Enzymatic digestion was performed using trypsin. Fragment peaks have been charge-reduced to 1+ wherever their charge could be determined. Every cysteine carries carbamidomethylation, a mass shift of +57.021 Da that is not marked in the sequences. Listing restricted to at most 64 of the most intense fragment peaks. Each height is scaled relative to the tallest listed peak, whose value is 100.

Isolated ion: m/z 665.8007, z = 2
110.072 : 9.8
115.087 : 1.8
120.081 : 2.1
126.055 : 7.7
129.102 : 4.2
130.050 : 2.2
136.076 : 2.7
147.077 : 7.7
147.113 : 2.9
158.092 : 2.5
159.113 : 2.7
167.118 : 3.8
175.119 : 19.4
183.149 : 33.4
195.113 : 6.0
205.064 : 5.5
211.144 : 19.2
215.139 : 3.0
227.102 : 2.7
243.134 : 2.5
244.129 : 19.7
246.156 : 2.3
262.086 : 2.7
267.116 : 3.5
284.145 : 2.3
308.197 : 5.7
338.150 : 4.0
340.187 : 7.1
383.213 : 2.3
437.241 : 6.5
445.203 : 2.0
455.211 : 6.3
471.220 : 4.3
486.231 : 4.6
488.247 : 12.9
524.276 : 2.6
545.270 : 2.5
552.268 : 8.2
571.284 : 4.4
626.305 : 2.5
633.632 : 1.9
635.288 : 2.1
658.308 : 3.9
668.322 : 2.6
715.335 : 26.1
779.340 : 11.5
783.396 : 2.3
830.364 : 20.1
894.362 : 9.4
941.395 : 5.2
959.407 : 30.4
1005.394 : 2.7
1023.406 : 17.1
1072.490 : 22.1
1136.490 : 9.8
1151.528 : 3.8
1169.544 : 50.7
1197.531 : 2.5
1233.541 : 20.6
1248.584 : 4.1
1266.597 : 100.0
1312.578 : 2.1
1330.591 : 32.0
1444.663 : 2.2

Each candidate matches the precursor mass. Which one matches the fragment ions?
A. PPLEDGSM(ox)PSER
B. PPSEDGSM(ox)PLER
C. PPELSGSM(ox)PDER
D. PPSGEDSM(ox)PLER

A fits best. Ion types: b and y; matched: 12 for A, 4 for B, 8 for C and 4 for D.

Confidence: 99%
Peaks accounted for: y1 = 175.119 | y4 = 488.247 | y5 = 635.288 | y7 = 779.340 | y8 = 894.362 | y9 = 1023.406 | y10 = 1136.490 | y11 = 1233.541 | b2 = 195.113 | b3 = 308.197 | b4 = 437.241 | b5 = 552.268 | y1-NH3 = 158.092 | y4-NH3 = 471.220 | y5-CH4SO = 571.284 | y7-CH4SO = 715.335 | y8-CH4SO = 830.364 | y9-CH4SO = 959.407 | y9-H2O = 1005.394 | y10-CH4SO = 1072.490 | y11-CH4SO = 1169.544 | a2 = 167.118 | a5 = 524.276 | parent = 1330.591 | int. PLE = 340.187 | int. PLED = 455.211